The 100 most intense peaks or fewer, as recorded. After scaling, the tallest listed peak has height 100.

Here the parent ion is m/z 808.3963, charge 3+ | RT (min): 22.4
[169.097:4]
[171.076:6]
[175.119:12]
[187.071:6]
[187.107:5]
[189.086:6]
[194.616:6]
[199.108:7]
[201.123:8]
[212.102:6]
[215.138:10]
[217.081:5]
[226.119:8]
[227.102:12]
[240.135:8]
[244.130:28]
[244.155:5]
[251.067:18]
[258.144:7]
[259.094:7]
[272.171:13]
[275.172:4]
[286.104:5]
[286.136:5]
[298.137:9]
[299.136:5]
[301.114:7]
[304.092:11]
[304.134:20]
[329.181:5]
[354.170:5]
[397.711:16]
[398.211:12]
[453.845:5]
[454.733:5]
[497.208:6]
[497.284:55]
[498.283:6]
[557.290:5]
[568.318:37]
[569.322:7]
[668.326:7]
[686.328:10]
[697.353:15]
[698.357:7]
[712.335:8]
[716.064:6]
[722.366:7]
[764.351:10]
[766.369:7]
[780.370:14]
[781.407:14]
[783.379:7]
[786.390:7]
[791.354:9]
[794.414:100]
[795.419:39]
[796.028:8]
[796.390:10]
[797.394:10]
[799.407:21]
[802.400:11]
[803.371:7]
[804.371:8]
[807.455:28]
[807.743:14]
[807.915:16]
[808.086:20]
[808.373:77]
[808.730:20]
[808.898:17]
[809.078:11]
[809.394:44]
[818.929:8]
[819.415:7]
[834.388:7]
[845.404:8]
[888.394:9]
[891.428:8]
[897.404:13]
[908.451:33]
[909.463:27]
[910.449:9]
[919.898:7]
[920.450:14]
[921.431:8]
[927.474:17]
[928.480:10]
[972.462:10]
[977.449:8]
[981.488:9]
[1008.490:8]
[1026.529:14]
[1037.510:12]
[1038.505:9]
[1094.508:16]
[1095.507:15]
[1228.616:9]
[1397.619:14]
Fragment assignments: int(AP) = 169.097 | y1 = 175.119 | int(AD) = 187.071 | int(VS) = 187.107 | int(DT-CO) = 189.086 | int(PE-CO) = 199.108 | int(NP) = 212.102 | a2 = 215.138 | int(DT) = 217.081 | int(PQ) = 226.119 | int(PE) = 227.102 | int(EK-H2O) = 240.135 | int(EK) = 258.144 | y2 = 272.171 | int(PEA) = 298.137 | int(GEN) = 301.114 | int(EKA) = 329.181 | b3-H2O = 354.170 | y7^2 = 397.711 | y7^2+i = 398.211 | y8^2 = 454.733 | y4 = 497.284 | y4+i = 498.283 | b10^2 = 557.290 | y5 = 568.318 | y5+i = 569.322 | b6-H2O = 668.326 | b6 = 686.328 | y6 = 697.353 | y6+i = 698.357 | b7-H2O = 781.407 | y7 = 794.414 | y7+i = 795.419 | b7 = 799.407 | precursor-H2O^3 = 802.400 | y15-NH3^2 = 804.371 | y8-NH3 = 891.428 | y8 = 908.451 | b8-NH3 = 910.449 | b17-NH3^2 = 919.898 | b8 = 927.474 | b8+i = 928.480 | b9 = 1026.529 | y9 = 1037.510 | y9+i = 1038.505 | y10 = 1094.508 | y10+i = 1095.507 | b11 = 1228.616 | y13 = 1397.619
Candidates:
1) EIEKADIQVSDTGENPEAPQPR (99%)
Modified residues: none | Chemical formula: C101H163N29O40 | Monoisotopic mass: 2422.1612 Da | Error: +2.4 ppm | Matched intensity: 52% | Stretches of unproven order: E1-D6, P19-Q20

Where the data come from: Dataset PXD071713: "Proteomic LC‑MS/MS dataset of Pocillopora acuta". Taxon: Pocillopora acuta. The sample: material: whole larvae (pool of 10); time: planula larva. The sample was digested using trypsin. MS instrument: Q Exactive HF | fragmentation: HCD.